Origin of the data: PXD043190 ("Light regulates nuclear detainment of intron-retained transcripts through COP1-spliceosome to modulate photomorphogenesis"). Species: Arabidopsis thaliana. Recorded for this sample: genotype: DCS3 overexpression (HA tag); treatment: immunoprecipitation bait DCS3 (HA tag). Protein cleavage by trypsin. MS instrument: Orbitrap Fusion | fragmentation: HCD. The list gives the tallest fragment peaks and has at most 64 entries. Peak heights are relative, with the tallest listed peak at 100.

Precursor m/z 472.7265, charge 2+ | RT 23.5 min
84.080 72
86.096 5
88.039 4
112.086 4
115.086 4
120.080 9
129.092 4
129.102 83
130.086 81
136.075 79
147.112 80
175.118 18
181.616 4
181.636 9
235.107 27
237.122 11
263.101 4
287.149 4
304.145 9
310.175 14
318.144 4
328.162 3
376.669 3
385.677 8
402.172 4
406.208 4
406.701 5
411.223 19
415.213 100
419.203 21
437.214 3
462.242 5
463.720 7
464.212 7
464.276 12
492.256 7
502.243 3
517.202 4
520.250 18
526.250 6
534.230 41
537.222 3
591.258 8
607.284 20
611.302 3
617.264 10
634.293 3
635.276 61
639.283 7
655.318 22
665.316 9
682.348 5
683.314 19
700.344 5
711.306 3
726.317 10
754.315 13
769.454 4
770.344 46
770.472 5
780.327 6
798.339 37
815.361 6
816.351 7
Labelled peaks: 147.11 is y1, 310.18 is y2, 411.22 is y3, 526.25 is y4, 682.35 is y5, 415.21 is y6^2, 263.10 is b2, 419.20 is b3, 534.23 is b4, 635.28 is b5, 318.14 is b5^2, 798.34 is b6, 129.10 is y1-H2O, 130.09 is y1-NH3, 665.32 is y5-NH3, 406.21 is y6-H2O^2, 406.70 is y6-NH3^2, 402.17 is b3-NH3, 517.20 is b4-NH3, 617.26 is b5-H2O, 780.33 is b6-H2O, 88.04 is a1, 235.11 is a2, 607.28 is a5, 770.34 is a6, 463.72 is precursor-H2O^2, 464.21 is precursor-NH3^2, 520.25 is int FRDT, 84.08 is immonium K-NH3, 112.09 is immonium R-NH3, 120.08 is immonium F, 136.08 is immonium Y
Putative IDs:
  DFRDTYK	0.99
PTMs: none; Formula: C42H61N11O14; Monoisotopic mass: 943.4399 Da; Precursor mass error: -1.6 ppm; Explained intensity: 79%; Backbone bonds with an ion: 6 of 6; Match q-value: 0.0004